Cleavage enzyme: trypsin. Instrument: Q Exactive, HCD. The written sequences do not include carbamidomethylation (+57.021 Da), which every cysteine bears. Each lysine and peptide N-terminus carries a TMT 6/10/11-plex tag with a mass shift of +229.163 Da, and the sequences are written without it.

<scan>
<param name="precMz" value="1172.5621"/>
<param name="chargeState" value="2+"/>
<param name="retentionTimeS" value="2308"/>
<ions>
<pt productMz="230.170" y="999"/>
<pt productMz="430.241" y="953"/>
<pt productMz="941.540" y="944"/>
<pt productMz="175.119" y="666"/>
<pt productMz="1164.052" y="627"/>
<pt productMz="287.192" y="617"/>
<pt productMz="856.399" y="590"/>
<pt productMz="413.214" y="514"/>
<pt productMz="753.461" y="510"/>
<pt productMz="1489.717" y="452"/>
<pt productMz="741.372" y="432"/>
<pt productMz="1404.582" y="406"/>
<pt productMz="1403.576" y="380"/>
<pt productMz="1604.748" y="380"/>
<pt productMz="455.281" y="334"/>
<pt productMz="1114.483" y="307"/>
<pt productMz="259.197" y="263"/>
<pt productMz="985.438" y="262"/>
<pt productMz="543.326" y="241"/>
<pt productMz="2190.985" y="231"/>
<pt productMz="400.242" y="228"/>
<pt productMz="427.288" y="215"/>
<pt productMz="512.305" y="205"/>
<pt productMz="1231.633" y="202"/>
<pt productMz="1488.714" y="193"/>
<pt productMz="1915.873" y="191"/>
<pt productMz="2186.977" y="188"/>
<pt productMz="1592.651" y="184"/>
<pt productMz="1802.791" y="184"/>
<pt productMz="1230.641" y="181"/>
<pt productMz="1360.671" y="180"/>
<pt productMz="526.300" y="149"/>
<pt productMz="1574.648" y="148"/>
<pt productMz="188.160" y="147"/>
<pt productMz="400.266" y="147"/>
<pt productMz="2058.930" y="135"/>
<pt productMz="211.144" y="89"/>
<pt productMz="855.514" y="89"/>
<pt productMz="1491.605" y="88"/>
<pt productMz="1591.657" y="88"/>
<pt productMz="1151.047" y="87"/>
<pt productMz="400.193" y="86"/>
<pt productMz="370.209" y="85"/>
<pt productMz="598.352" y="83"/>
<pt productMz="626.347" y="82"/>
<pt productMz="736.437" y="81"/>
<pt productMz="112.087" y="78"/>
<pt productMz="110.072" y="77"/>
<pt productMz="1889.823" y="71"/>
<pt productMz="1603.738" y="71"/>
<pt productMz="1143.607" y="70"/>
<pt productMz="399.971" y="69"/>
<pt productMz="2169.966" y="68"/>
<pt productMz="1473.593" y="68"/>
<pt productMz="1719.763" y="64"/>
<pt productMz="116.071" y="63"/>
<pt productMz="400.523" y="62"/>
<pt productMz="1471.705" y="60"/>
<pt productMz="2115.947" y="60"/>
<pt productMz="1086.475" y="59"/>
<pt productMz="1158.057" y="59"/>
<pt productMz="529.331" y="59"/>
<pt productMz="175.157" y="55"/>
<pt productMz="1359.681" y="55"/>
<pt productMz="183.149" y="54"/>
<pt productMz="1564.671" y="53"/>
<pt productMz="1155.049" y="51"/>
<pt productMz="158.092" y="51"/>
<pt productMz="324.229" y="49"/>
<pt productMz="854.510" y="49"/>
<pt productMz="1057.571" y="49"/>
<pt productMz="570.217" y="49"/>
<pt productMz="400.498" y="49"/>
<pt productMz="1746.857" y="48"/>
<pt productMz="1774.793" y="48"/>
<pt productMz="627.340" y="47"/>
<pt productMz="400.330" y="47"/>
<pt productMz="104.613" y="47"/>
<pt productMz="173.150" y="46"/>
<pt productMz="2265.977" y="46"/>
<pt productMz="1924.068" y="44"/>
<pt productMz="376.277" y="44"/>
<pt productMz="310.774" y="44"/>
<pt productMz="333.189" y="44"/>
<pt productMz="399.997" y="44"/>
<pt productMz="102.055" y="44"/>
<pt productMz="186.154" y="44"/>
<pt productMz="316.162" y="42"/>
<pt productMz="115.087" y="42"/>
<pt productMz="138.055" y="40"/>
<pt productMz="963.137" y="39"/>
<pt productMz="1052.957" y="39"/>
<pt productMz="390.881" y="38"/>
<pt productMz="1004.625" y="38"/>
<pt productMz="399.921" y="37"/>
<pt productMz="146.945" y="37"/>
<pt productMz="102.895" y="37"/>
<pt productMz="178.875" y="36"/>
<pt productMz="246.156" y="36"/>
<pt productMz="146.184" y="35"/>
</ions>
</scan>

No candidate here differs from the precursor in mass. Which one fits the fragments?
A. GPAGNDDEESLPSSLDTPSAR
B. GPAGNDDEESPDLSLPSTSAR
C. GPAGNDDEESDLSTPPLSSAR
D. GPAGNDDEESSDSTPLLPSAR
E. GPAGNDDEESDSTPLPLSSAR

Candidate D. Matched fragment ions of the b and y series: 19 for A, 18 for B, 18 for C, 24 for D and 20 for E.

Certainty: near certain, 99%
Ions assigned: immonium E 102.055 | immonium R-NH3 112.087 | y1-NH3 158.092 | y1 175.119 | int(PL-CO) 183.149 | int(PL) 211.144 | tag ion 230.170 | y2 246.156 | a1 259.197 | b1 287.192 | y3-NH3 316.162 | int(PLL) 324.229 | y3 333.189 | y4-NH3 413.214 | a3 427.288 | y4 430.241 | b3 455.281 | b4 512.305 | y5-NH3 526.300 | y5 543.326 | int(PAGNDD) 570.217 | a5 598.352 | b5 626.347 | y7-NH3 736.437 | b6 741.372 | y7 753.461 | y8 854.510 | b7 856.399 | y9 941.540 | b8 985.438 | b9 1114.483 | y11 1143.607 | p-NH3++ 1164.052 | y12 1230.641 | y12 iso1 1231.633 | y13 1359.681 | b12 1403.576 | b12 iso1 1404.582 | b13-NH3 1473.593 | y14 1488.714 | b14 1591.657 | y15 1603.738 | y18 1889.823